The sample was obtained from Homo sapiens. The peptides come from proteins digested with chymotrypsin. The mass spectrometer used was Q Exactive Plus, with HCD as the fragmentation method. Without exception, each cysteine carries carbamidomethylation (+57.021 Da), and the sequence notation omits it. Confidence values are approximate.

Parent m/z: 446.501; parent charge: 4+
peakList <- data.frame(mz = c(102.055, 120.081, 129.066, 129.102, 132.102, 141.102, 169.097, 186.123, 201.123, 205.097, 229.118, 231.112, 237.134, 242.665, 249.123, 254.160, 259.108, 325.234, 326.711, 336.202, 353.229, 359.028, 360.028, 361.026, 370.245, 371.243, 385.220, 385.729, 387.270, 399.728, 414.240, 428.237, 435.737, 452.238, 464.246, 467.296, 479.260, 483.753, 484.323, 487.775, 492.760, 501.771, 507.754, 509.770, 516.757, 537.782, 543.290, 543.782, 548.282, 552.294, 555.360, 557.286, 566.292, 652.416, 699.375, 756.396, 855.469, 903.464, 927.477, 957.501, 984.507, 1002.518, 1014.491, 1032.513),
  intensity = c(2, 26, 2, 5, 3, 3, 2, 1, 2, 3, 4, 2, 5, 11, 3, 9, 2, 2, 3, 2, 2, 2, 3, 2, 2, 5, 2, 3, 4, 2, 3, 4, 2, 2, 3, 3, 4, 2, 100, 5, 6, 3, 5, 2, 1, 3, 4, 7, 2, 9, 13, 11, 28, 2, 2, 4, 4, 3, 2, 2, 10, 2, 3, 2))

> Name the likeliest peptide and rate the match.
- IRDKEVEFGGPAPRVL (prob. 98%)

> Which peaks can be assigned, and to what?
m/z 102.055: E immonium
m/z 120.081: F immonium
m/z 132.102: y1
m/z 141.102: PA-CO internal
m/z 169.097: PA internal
m/z 201.123: EV-CO internal
m/z 205.097: FG internal
m/z 229.118: EV internal
m/z 242.665: y4 2+
m/z 254.160: PR internal
m/z 326.711: y6 2+
m/z 353.229: PRV internal
m/z 370.245: y3-NH3
m/z 385.220: b3
m/z 387.270: y3
m/z 435.737: b7 2+
m/z 467.296: y4-NH3
m/z 484.323: y4
m/z 537.782: b9 2+
m/z 555.360: y5
m/z 557.286: b10-H2O 2+
m/z 566.292: b10 2+
m/z 652.416: y6

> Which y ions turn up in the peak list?
y1, y3, y4, y5 and y6.

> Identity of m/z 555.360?
For m/z 555.360, the assignment is y5: the last 5 residues (APRVL), charge 1+.

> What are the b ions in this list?
b3, b7, b9 and b10.

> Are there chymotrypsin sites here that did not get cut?
Cleavage was missed after F8, for a total of 1.